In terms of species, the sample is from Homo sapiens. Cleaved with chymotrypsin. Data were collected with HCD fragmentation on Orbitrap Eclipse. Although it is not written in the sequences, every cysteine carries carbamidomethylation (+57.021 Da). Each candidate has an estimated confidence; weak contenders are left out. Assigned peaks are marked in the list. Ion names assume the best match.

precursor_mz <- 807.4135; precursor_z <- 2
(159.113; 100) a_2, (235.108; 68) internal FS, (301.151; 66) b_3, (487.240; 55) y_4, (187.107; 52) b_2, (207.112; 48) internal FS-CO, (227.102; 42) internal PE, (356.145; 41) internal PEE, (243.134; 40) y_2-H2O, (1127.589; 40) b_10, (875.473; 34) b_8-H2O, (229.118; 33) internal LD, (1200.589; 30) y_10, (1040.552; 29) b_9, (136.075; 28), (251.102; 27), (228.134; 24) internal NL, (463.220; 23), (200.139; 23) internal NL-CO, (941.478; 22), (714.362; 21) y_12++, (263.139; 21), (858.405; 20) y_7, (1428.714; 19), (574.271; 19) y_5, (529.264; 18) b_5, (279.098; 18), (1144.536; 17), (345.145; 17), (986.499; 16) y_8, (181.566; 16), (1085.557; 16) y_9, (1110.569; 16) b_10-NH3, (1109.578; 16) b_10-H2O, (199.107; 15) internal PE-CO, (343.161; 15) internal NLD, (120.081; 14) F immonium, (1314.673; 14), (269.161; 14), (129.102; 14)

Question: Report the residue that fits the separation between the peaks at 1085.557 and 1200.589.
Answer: With a residue mass of 115.027, aspartate (D) matches the gap of 115.032.

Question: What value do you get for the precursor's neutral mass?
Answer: It is 1612.812 Da, since (m/z − 1.00728) × 2 gives that value.

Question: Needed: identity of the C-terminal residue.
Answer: Leucine or isoleucine (L/I)

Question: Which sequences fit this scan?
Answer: SVNLDVKHFSPEEL [99%]

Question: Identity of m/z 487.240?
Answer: m/z 487.240 is identified as y_4, representing the last 4 residues (PEEL), charge 1+.

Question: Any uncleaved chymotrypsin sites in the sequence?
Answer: The enzyme failed to cut after L4 and F9, giving a count of 2.